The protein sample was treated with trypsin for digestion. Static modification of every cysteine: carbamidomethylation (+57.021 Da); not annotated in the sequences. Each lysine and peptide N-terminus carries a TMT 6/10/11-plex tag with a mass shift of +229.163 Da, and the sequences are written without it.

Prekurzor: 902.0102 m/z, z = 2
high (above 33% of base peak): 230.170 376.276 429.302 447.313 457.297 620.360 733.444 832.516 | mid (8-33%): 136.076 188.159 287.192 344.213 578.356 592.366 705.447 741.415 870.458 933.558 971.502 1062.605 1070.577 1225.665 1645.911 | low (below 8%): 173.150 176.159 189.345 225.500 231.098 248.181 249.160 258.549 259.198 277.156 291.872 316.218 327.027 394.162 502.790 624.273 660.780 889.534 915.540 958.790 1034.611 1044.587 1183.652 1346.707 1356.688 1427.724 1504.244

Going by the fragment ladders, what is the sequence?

For precursor m/z 902.0102 and charge 2+: neutral mass 1802.006 Da.

y ladder, read from the C-terminal end, beginning with water plus a proton (19.018):
y1 376.276: +357.258 = K(+229.16)
y2 447.313: +71.037 = A
y3 578.356: +131.043 = M
y4 741.415: +163.059 = Y
y5 870.458: +129.043 = E
y6 971.502: +101.044 = T
y7 1070.577: +99.075 = V
y8 1183.652: +113.075 = L/I
y9 1346.707: +163.055 = Y
Beyond the last y ion, up to the whole peptide (MH+): 456.31 = tentatively A + R, or L/I + N, or Q + V, after taking off the terminal +229.16, order unknown

With a proton (1.007) as the starting point, the b ladder from the N-terminus reads:
b1 287.192: +286.185 = G with the terminal +229.16
b2 344.213: +57.021 = G
b3 457.297: +113.084 = L/I
b4 620.360: +163.063 = Y
b5 733.444: +113.084 = L/I
b6 832.516: +99.072 = V
b7 933.558: +101.042 = T
b8 1062.605: +129.047 = E
b9 1225.665: +163.060 = Y
Last b ion to whole peptide (MH+, less water): 559.34 = a stretch of undetermined residues

Peptide: GGLYIVTEYMAK | calculated mass: 1802.005 Da. The masses do not tell L from I, so that choice is not read from the ladders.

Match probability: 99%
Interpreted peaks:
  136.076 imm Y
  230.170 tag ion
  231.098 internal TE
  249.160 internal LY-CO
  259.198 a1
  277.156 internal LY
  287.192 b1
  316.218 a2
  344.213 b2
  376.276 y1
  394.162 internal TEY
  429.302 a3
  447.313 y2
  457.297 b3
  578.356 y3
  592.366 a4
  620.360 b4
  705.447 a5
  733.444 b5
  741.415 y4
  832.516 b6
  870.458 y5
  915.540 b7-H2O
  933.558 b7
  971.502 y6
  1034.611 a8
  1044.587 b8-H2O
  1062.605 b8
  1070.577 y7
  1183.652 y8
  1225.665 b9
  1346.707 y9